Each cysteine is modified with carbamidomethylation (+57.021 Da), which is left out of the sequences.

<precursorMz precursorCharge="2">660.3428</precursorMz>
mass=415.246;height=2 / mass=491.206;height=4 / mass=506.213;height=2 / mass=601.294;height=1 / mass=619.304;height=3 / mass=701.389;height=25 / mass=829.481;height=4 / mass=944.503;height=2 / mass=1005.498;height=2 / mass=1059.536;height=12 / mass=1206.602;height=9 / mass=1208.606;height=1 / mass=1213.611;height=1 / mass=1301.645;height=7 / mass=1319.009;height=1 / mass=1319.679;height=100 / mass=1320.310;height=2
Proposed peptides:
  IFDDKPTTIGGR | good
Molecular formula: C58H94N16O19
Theoretical neutral mass: 1318.6881 Da
Precursor error: -12.9 ppm
Backbone bonds with an ion: 5 of 11
Protein's organism: Periconia digitata
Ion assignments: 701.389 -> y7 | 829.481 -> y8 | 415.246 -> y8^2 | 944.503 -> y9 | 1059.536 -> y10 | 1206.602 -> y11 | 491.206 -> b4 | 619.304 -> b5 | 601.294 -> b5-18 | 1319.679 -> p

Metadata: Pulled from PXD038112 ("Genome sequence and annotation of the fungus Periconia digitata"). Species: Periconia digitata. Experimental condition: strain: Y3 (CNCM I-4278); material: mycelium. For digestion, trypsin was used. The instrument used was timsTOF Pro.